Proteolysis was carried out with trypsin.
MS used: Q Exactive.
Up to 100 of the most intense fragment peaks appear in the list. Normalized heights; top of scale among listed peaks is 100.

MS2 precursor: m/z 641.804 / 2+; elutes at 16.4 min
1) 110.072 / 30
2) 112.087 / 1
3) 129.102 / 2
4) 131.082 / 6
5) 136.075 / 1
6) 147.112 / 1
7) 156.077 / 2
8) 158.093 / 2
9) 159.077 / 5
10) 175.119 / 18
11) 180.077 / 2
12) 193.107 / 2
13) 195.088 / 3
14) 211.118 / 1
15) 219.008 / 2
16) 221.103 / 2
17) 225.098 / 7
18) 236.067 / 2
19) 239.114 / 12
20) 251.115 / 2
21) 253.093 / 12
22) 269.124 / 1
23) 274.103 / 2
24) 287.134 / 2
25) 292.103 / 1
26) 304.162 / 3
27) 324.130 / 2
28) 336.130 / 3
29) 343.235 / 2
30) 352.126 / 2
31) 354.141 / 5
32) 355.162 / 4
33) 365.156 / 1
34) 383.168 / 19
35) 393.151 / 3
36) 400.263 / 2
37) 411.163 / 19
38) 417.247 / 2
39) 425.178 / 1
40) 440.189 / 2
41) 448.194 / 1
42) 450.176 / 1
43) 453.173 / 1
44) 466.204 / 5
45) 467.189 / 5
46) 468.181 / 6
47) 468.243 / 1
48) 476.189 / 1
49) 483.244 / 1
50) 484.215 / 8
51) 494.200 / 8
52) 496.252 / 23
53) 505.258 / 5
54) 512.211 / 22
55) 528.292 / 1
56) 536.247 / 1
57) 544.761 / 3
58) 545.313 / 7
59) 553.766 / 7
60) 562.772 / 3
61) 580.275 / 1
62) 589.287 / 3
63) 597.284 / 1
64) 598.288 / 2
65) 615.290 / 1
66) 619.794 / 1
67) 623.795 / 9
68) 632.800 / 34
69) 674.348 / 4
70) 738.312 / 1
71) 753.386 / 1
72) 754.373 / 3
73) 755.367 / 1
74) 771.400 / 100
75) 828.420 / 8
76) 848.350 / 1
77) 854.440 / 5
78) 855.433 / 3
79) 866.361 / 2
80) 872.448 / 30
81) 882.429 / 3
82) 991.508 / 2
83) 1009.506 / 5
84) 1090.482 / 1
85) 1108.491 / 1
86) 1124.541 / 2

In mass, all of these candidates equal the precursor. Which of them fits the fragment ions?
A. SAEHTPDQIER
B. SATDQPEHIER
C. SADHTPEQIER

SADHTPEQIER (C).

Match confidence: confident
Ion assignments: 110.072 imm. H | 112.087 imm. R-NH3 | 131.082 a2 | 158.093 y1-NH3 | 159.077 b2 | 175.119 y1 | 211.118 internal-HT-CO | 221.103 internal-HT-H2O | 225.098 internal-DH-CO | 239.114 internal-HT | 253.093 internal-DH | 274.103 b3 | 287.134 y2-NH3 | 304.162 y2 | 324.130 internal-ADH | 336.130 internal-DHT-H2O | 354.141 internal-DHT | 355.162 internal-PEQ | 383.168 a4 | 393.151 b4-H2O | 411.163 b4 | 417.247 y3 | 425.178 b8-NH3 2+ | 468.243 internal-PEQI | 484.215 a5 | 494.200 b5-H2O | 496.252 y8-H2O 2+ | 505.258 y8 2+ | 512.211 b5 | 553.766 y9-H2O 2+ | 562.772 y9 2+ | 589.287 y10-H2O 2+ | 598.288 y10 2+ | 632.800 prec-H2O 2+ | 674.348 y5 | 738.312 b7 | 753.386 y6-H2O | 754.373 y6-NH3 | 771.400 y6 | 848.350 b8-H2O | 854.440 y7-H2O | 866.361 b8 | 872.448 y7 | 1009.506 y8 | 1090.482 b10-H2O | 1108.491 b10 | 1124.541 y9